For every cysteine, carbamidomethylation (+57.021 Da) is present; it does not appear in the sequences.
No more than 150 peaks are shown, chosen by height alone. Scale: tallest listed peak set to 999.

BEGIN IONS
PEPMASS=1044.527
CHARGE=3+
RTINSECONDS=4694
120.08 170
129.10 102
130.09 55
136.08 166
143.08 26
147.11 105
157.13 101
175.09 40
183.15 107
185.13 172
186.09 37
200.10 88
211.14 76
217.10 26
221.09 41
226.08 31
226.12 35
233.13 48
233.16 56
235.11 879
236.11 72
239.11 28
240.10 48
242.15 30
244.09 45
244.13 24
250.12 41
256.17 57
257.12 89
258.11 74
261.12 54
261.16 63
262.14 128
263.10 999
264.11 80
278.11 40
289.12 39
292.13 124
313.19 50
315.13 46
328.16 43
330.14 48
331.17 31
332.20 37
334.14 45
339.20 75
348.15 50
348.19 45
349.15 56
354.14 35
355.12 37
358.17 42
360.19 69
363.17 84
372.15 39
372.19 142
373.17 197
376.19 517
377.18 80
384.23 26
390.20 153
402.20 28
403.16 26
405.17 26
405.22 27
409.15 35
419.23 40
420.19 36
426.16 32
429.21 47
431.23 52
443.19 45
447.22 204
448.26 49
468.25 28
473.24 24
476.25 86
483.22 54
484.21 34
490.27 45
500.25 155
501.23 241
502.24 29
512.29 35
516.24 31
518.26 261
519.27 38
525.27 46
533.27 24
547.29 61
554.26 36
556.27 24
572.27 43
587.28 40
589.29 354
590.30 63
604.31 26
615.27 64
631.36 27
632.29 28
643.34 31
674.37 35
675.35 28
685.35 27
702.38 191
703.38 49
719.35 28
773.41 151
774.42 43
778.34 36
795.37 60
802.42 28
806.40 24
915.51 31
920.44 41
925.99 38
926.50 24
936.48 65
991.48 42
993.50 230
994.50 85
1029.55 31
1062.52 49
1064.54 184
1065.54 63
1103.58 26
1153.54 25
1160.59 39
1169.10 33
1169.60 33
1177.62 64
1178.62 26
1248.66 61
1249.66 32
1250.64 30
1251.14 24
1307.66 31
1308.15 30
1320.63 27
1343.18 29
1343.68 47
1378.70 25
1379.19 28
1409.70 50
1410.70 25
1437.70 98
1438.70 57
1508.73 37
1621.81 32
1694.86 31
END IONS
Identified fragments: 263.10 is b2; 235.11 is a2; 376.19 is b3; 589.29 is y5; 518.26 is b5; 501.23 is y4-NH3; 993.50 is y9; 447.22 is b4; 373.17 is y3-NH3; 702.38 is y6; 1064.54 is y10; 185.13 is int LA; 120.08 is imm. F; 136.08 is imm. Y; 500.25 is b5-H2O; 390.20 is y3; 773.41 is y7; 372.19 is y3-H2O; 262.14 is y2; 292.13 is int AGY; 147.11 is y1; 129.10 is y1-H2O; 157.13 is int LA-CO; 1437.70 is b12; 257.12 is int QQ; 200.10 is int AQ; 994.50 is y9 13C; 363.17 is int AGYA; 264.11 is b2 13C; 236.11 is a2 13C; 936.48 is y8; 1177.62 is y11; 615.27 is b6-NH3; 261.16 is int FL; 590.30 is y5 13C; 1065.54 is y10 13C; 1248.66 is y12; 795.37 is b7; 1438.70 is b12 13C; 256.17 is int LAA; 233.16 is int FL-CO; 349.15 is int ANY; 130.09 is y1-NH3; 261.12 is int PY; 313.19 is int LAQ; 1409.70 is a12; 348.15 is int PYS; 703.38 is y6 13C; 330.14 is int PYS-H2O; 233.13 is int PY-CO; 429.21 is b4-H2O; 1343.68 is y24++ 13C; 490.27 is a5; 443.19 is int AQQD; 244.09 is int QD; 348.19 is a3; 572.27 is y5-NH3; 328.16 is int AQQ; 774.42 is y7 13C; 358.17 is b3-H2O; 250.12 is int NY-CO; 221.09 is int GY; 278.11 is int NY; 419.23 is a4; 372.15 is int QQD; 1160.59 is y11-NH3; 925.99 is y17++; 332.20 is int FLA; 186.09 is int AN; 420.19 is int AANY; 778.34 is b7-NH3; 674.37 is y13++; 409.15 is int NYM; 512.29 is int NLQR; 1169.10 is y21++; 1169.60 is y21++ 13C; 1249.66 is y12 13C; 1694.86 is y16; 1307.66 is b24++; 1308.15 is b24++ 13C; 1250.64 is y22++; 242.15 is int LQ; 1343.18 is y24++; 1379.19 is y25++ 13C; 719.35 is b12++; 685.35 is y6-NH3; 1103.58 is y20++; 143.08 is int AA; 1178.62 is y11 13C; 1410.70 is a12 13C; 1153.54 is b10; 1378.70 is y25++; 926.50 is y17++ 13C; 244.13 is y2-H2O; 1251.14 is y22++ 13C
Candidate: DFLAANYMNLQRPYSVAIAGYALAQQDK
Confidence in the match: confident, 99%
Close rivals: none close
Monoisotopic mass: 3130.5546 Da; Bonds covered: 23 of 27; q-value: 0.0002; Observed mass: 3130.559 Da

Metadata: Proteins were cut into peptides with trypsin. Recorded on Q Exactive.